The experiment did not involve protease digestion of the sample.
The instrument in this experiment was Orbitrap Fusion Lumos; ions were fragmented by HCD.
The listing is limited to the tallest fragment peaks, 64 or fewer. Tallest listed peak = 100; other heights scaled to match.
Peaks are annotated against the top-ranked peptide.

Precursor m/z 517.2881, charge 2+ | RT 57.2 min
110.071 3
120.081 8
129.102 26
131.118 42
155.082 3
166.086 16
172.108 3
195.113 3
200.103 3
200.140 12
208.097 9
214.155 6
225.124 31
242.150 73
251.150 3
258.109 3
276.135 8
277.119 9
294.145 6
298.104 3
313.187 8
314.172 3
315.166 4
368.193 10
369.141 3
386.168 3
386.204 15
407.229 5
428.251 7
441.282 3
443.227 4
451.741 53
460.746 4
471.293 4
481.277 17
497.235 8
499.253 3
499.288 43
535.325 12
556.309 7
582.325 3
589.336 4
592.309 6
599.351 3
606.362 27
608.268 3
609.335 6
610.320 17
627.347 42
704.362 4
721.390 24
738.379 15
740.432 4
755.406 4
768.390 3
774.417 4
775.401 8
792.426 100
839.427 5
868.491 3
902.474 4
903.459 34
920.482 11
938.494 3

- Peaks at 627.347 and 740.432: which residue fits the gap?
  Difference 113.085, in line with leucine or isoleucine (L/I) (residue mass 113.084).

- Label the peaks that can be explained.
  y1	166.09
y2	294.15
y3	407.23
y4	535.33
y5	606.36
y6	721.39
y7	792.43
y8	920.48
y8^2	460.75
b2	242.15
b3	313.19
b5	499.25
b6	627.35
b7	740.43
b8	868.49
y2-18	276.14
y2-17	277.12
y5-17	589.34
y6-17	704.36
y7-18	774.42
y7-17	775.40
y8-18	902.47
y8-17	903.46
y8-18^2	451.74
b2-17	225.12
b6-18	609.34
b6-17	610.32
a2	214.16
a6	599.35
internal-QA-28	172.11
internal-QA	200.10
internal-AK	200.14
internal-ADA	258.11
internal-DAK	315.17
internal-QADA	386.17
internal-ADAK	386.20
internal-DAKL	428.25
internal-AKLQ	441.28
imm F	120.08

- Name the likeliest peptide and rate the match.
  IQADAKLQF (confidence 99%)